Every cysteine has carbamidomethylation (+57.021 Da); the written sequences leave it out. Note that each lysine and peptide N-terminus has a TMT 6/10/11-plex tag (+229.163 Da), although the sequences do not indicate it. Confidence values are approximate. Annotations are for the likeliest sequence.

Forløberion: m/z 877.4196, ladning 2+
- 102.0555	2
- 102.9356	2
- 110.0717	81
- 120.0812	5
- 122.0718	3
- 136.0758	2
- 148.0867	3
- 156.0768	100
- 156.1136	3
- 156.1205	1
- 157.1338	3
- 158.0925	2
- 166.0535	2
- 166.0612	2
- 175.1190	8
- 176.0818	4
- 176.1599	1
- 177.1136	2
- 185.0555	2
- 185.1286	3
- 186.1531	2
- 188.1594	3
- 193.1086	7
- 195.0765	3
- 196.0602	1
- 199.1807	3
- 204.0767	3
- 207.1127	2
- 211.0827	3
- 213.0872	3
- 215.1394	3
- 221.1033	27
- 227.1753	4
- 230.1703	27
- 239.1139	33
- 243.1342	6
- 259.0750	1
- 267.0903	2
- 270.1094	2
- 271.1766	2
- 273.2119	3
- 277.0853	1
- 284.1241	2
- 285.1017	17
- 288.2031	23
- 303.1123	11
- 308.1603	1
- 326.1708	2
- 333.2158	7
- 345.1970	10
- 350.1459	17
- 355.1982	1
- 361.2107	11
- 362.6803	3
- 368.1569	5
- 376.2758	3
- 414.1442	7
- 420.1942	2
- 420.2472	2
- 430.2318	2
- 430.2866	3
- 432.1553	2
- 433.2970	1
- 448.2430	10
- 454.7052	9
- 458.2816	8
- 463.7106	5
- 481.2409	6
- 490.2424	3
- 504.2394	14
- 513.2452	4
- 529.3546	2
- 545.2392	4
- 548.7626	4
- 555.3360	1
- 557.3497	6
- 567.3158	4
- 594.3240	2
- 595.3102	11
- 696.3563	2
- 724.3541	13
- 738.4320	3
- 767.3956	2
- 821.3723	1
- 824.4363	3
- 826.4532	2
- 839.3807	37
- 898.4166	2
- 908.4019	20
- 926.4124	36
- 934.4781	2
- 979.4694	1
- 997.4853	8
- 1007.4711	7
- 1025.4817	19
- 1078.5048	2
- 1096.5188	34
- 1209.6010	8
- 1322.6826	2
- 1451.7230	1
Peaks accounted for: 156.0768 [y1] | 303.1123 [y2] | 432.1553 [y3] | 545.2392 [y4] | 361.2107 [b1] | 448.2430 [b2] | 595.3102 [b3] | 724.3541 [b4] | 839.3807 [b5] | 926.4124 [b6] | 1025.4817 [b7] | 1096.5188 [b8] | 1209.6010 [b9] | 1322.6826 [b10] | 1451.7230 [b11] | 239.1139 [y2-CH4SO] | 285.1017 [y2-H2O] | 368.1569 [y3-CH4SO] | 414.1442 [y3-H2O] | 481.2409 [y4-CH4SO] | 594.3240 [y5-CH4SO] | 430.2318 [b2-H2O] | 821.3723 [b5-H2O] | 908.4019 [b6-H2O] | 1007.4711 [b7-H2O] | 1078.5048 [b8-H2O] | 333.2158 [a1] | 420.2472 [a2] | 567.3158 [a3] | 696.3563 [a4] | 898.4166 [a6] | 997.4853 [a7] | 157.1338 [int AI-CO] | 185.1286 [int AI] | 199.1807 [int IL-CO] | 215.1394 [int LE-CO] | 227.1753 [int IL] | 243.1342 [int LE] | 259.0750 [int EM(ox)-H2O] | 277.0853 [int EM(ox)] | 102.0555 [E immonium] | 110.0717 [H immonium] | 120.0812 [F immonium] | 230.1703 [cleaved tag]
Best hit: MSFEDSVAILEM(ox)H (99%)
Mods: oxidation on M12; Molecular formula: C73[13C]4H121N16[15N]O25S2; Theoretical neutral mass: 1752.8265 Da; Backbone bonds with an ion: 12 of 12; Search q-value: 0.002; Source protein: Titin (Ttn, A2ASS6); Residues: 8242-8254; Neutral mass: 1752.825 Da; Peptide ends: one end was not made by the enzyme; Residues whose order the peaks leave open: none

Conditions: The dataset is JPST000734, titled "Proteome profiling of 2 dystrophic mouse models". The specimen is from Mus musculus. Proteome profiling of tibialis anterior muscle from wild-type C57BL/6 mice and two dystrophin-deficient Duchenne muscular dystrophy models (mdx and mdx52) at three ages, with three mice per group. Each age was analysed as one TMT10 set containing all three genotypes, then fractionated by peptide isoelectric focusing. Sample conditions: strain: C57BL/6 background; material: tibialis anterior muscle; health: mixed: healthy and Duchenne muscular dystrophy models; time: 80 weeks of age; multiplexed genotypes: wild type, mdx, mdx52 (3 mice each); fraction: IEF fraction 18. Protease for the digest: trypsin. Peptides were fragmented with HCD and the spectra were recorded on Q Exactive.